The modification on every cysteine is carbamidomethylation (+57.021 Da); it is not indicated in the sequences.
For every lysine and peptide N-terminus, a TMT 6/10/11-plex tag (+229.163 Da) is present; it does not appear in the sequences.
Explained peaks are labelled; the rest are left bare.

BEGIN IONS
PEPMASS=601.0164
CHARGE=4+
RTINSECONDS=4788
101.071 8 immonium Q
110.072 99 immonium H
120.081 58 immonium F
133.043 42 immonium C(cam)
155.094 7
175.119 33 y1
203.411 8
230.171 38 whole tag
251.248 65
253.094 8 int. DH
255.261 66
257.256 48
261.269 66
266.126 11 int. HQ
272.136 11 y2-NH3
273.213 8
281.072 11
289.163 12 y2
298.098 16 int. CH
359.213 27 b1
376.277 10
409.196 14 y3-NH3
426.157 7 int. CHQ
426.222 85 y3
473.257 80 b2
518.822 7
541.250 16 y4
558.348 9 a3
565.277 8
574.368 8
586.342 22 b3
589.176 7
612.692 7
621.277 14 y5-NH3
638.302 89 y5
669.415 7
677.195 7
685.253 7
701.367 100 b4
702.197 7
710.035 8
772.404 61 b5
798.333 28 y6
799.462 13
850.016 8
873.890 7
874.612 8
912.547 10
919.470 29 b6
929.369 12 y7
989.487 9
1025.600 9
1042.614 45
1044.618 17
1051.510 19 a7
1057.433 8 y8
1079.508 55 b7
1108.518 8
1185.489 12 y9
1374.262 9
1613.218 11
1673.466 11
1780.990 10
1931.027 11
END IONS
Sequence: ENLDAFCHQQMCPDHNR
Chance of being right: 99%
Precursor mass error: +0.2 ppm | Cleavages seen: 16 of 16 | Protein: Uncharacterized protein (MGAL_10B009204, A0A8B6ENC1) | Protein positions: 152-168 | Taxon: Mytilus galloprovincialis | Measured neutral mass: 2400.036 Da | Order taken from the database: none

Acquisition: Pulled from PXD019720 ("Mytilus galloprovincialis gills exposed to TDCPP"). Origin (species): Mytilus galloprovincialis. The sample: run type: fraction series; material: gills; mixed conditions: control, solvent control (acetone) and TDCPP 10 µg/L at 7 and 28 days; extract: high pH reversed-phase peptide fraction; fraction: fraction 3. The sample was digested using trypsin. Spectra from LTQ Orbitrap Elite.